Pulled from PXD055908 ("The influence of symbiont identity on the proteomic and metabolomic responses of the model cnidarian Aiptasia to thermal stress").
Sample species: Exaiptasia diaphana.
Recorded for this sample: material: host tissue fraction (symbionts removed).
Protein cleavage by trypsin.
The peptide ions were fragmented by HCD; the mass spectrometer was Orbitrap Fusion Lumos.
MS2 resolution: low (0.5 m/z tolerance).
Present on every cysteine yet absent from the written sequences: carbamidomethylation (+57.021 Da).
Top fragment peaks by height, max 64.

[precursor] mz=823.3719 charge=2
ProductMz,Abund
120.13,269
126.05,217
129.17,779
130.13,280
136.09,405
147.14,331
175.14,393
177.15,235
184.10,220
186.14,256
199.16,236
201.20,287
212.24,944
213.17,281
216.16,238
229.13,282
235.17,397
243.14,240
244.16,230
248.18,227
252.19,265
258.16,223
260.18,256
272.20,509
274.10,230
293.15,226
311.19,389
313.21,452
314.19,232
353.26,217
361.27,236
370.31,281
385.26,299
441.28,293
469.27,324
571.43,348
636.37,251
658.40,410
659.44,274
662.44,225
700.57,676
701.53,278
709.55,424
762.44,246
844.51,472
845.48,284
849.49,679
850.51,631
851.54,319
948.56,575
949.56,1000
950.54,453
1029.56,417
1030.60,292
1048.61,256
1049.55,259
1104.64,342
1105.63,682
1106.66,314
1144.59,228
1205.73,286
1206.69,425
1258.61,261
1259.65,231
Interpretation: VCQNDGQWSGELPR
Confidence in the match: very likely, 90%
Not ruled out: none found
Monoisotopic mass: 1644.7315 Da
Bond coverage: 10 of 13
From protein: Sushi, von Willebrand factor type A, EGF and pentraxin domain-containing protein 1-like (A0A913XUJ7)
Position in protein: 2148-2161
Measured neutral mass: 1644.729 Da
Order not shown by the fragments: V1-C2, G6-Q7, G10-E11
Peak labels:
175.14 → y1
272.20 → y2
385.26 → y3
571.43 → y5
658.40 → y6
844.51 → y7
1029.56 → y9
1144.59 → y10
1258.61 → y11
260.18 → b2
370.31 → b3-H2O
845.48 → y7 13C
1030.60 → y9 13C
1259.65 → y11 13C